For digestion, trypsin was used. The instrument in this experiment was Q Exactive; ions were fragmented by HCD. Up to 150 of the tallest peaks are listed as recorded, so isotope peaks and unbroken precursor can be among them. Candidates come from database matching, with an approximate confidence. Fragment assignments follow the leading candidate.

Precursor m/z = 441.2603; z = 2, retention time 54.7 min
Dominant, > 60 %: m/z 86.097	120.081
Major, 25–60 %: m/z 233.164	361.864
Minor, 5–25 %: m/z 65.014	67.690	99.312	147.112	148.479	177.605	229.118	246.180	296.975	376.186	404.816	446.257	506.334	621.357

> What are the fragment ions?
L/I immonium (86.10); F immonium (120.08); y1+ (147.11); int ID (229.12); a2+ (233.16); y2+ (246.18); b3+ (376.19); y4+ (506.33); y5+ (621.36)

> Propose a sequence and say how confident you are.
FIDLFVK (confidence 0.90)

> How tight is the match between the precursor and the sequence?
The deviation from the calculated m/z of 441.2602 is +0.2 ppm.

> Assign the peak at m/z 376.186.
You are looking at b3+ at m/z 376.186, which corresponds to the first 3 residues (FID), charge 1+.